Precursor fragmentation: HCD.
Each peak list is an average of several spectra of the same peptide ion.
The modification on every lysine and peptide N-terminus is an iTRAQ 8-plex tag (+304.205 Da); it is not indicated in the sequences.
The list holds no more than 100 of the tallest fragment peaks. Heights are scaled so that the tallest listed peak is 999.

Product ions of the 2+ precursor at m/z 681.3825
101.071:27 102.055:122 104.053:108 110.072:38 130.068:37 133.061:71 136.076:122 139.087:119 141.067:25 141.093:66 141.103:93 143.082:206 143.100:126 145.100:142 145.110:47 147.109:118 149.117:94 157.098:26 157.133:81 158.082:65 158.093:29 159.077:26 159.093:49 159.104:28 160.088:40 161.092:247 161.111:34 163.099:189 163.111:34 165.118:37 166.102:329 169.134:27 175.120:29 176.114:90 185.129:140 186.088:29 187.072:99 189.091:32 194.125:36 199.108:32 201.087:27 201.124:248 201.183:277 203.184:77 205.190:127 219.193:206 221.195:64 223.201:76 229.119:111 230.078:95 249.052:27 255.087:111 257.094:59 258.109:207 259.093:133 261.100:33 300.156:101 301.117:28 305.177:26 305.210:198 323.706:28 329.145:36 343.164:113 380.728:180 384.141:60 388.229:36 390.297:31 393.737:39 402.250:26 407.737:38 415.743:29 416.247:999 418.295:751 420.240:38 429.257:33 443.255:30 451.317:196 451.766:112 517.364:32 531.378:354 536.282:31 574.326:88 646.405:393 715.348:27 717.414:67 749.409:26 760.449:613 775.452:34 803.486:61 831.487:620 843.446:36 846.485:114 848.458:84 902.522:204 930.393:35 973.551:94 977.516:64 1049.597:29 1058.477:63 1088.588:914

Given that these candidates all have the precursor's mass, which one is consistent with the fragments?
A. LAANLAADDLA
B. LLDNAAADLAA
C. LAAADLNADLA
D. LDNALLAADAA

LLDNAAADLAA, option B. How many b and y ions match? 1 for A, 9 for B, 2 for C and 3 for D.

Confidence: very high
Interpreted peaks:
m/z 143.082: y2-H2O
m/z 161.092: y2
m/z 258.109: internal AAD
m/z 300.156: internal ADL
m/z 301.117: internal DNA
m/z 305.210: intact tag
m/z 329.145: internal AAAD
m/z 343.164: internal LDN
m/z 390.297: a1
m/z 418.295: b1
m/z 531.378: b2
m/z 646.405: b3
m/z 760.449: b4
m/z 803.486: a5
m/z 831.487: b5
m/z 902.522: b6
m/z 973.551: b7
m/z 1088.588: b8